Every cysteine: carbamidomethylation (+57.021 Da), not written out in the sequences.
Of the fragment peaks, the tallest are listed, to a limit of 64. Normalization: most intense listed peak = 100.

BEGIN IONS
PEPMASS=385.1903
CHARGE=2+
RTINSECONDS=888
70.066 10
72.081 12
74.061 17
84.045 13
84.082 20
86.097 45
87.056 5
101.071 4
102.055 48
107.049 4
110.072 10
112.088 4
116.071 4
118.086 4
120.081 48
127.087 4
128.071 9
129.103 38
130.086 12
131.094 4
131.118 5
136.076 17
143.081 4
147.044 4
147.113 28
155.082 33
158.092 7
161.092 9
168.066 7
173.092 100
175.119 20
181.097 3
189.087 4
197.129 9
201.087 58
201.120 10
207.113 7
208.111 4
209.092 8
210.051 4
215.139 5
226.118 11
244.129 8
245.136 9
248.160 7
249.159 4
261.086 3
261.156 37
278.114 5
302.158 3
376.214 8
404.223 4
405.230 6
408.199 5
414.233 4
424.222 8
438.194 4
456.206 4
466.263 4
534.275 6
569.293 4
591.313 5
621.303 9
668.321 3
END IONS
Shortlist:
  TSDAFTK - 95%
Calculated monoisotopic mass: 768.3654 Da
Share of listed intensity explained: 23%
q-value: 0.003
Protein match: Leucine carboxyl methyltransferase 1 (lcmt-1, P46554)
Position in protein: 243-249
Organism: Caenorhabditis elegans
Precursor neutral mass: 768.366 Da
Ion assignments:
y1 +K: 147.11
y2 +T: 248.16
y4 +AF: 466.26
y6 +SD: 668.32
b2 +TS: 189.09
y1-H2O: 129.10
y1-NH3: 130.09
a1: 74.06
a2: 161.09
immonium K-NH3: 84.08
immonium F: 120.08

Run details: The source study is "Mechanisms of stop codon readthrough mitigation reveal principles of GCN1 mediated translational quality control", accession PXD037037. Organisms in this study: Caenorhabditis elegans and Homo sapiens. The peptides come from proteins digested with trypsin. The measurements used Q Exactive HF as the mass spectrometer and HCD for fragmentation.